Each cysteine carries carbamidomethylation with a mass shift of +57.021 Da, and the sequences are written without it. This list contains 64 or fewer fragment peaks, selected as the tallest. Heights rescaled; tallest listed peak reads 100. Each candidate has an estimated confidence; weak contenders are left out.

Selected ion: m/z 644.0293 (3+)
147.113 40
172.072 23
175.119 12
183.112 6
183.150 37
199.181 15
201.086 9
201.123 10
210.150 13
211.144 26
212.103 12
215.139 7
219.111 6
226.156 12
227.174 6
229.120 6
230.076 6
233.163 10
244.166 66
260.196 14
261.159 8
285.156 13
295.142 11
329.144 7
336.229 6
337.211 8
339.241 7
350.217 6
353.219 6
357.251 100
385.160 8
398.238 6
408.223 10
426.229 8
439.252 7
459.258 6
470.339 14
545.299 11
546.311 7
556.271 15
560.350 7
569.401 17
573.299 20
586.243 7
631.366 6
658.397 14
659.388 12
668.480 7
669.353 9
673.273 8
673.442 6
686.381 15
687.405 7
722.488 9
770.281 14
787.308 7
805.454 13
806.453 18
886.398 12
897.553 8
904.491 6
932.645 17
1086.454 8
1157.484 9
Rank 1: NPTLFIFAENDVVIPLK
P(correct): 0.99
Modified residues: none | Formula: C92H144N20O25 | Explained intensity: 40% | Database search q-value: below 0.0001 | Organism: Homo sapiens
Peak assignments:
147.113 40 <y1+>
172.072 23 <unknown>
175.119 12 <unknown>
183.112 6 <unknown>
183.150 37 <unknown>
199.181 15 <unknown>
201.086 9 <unknown>
201.123 10 <unknown>
210.150 13 <unknown>
211.144 26 <unknown>
212.103 12 <b2+>
215.139 7 <unknown>
219.111 6 <unknown>
226.156 12 <unknown>
227.174 6 <unknown>
229.120 6 <unknown>
230.076 6 <unknown>
233.163 10 <unknown>
244.166 66 <unknown>
260.196 14 <y2+>
261.159 8 <unknown>
285.156 13 <a3+>
295.142 11 <b3-H2O+>
329.144 7 <NDV internal>
336.229 6 <unknown>
337.211 8 <unknown>
339.241 7 <y3-H2O+>
350.217 6 <unknown>
353.219 6 <unknown>
357.251 100 <y3+>
385.160 8 <unknown>
398.238 6 <a4+>
408.223 10 <b4-H2O+>
426.229 8 <b4+>
439.252 7 <unknown>
459.258 6 <PTLF internal>
470.339 14 <y4+>
545.299 11 <unknown>
546.311 7 <unknown>
556.271 15 <b5-NH3+>
560.350 7 <unknown>
569.401 17 <y5+>
573.299 20 <b5+>
586.243 7 <unknown>
631.366 6 <unknown>
658.397 14 <unknown>
659.388 12 <unknown>
668.480 7 <y6+>
669.353 9 <b6-NH3+>
673.273 8 <unknown>
673.442 6 <unknown>
686.381 15 <b6+>
687.405 7 <unknown>
722.488 9 <unknown>
770.281 14 <unknown>
787.308 7 <unknown>
805.454 13 <unknown>
806.453 18 <unknown>
886.398 12 <unknown>
897.553 8 <y8+>
904.491 6 <b8+>
932.645 17 <unknown>
1086.454 8 <unknown>
1157.484 9 <unknown>

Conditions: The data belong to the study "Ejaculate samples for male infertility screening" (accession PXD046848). Sample origin: Homo sapiens. Sample details: material: spermatozoa; clinical group: healthy normozoospermic fertile. The peptides come from proteins digested with trypsin. Measurements were performed with Q Exactive HF as the instrument.